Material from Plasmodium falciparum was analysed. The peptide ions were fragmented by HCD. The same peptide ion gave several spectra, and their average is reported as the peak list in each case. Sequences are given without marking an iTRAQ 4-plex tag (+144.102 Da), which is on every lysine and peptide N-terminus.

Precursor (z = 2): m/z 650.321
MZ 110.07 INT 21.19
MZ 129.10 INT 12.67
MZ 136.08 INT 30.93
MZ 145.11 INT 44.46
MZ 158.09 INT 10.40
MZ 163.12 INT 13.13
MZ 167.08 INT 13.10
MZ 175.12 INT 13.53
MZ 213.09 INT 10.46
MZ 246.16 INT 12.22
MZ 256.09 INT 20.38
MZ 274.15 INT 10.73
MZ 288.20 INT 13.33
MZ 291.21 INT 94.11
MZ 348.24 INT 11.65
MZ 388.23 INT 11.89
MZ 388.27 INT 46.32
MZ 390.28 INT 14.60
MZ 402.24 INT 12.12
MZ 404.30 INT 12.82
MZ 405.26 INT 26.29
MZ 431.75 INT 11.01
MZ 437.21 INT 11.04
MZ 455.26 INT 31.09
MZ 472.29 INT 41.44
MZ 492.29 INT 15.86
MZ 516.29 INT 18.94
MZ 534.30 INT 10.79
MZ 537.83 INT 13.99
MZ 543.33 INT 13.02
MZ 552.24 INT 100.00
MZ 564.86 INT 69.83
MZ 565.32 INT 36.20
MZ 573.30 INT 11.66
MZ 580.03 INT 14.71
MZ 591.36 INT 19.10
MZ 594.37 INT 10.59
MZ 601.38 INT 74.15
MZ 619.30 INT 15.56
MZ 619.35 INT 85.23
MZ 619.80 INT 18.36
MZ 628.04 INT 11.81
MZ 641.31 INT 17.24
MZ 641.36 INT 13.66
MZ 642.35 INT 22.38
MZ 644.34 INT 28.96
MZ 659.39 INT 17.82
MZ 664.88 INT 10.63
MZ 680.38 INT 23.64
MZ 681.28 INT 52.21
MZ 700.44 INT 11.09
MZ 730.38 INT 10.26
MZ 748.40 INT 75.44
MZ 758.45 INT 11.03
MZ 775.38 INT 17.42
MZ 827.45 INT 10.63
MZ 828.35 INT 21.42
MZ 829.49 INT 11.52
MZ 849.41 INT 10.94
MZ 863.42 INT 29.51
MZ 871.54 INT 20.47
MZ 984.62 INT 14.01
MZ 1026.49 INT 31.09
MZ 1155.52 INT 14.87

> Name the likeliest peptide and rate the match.
EYDEFPSLR, 99%

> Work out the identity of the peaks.
136.08 -> imm Y, 145.11 -> intact tag, 158.09 -> y1-NH3, 175.12 -> y1, 246.16 -> a1, 274.15 -> b1, 288.20 -> y2, 437.21 -> b2, 455.26 -> y4-NH3, 472.29 -> y4, 552.24 -> b3, 619.35 -> y5, 681.28 -> b4, 730.38 -> y6-H2O, 748.40 -> y6, 828.35 -> b5, 863.42 -> y7, 1026.49 -> y8

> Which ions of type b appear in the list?
b1, b2, b3, b4 and b5.

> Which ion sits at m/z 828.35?
mz=828.35; ion=b5; description=the first 5 residues (EYDEF), charge 1+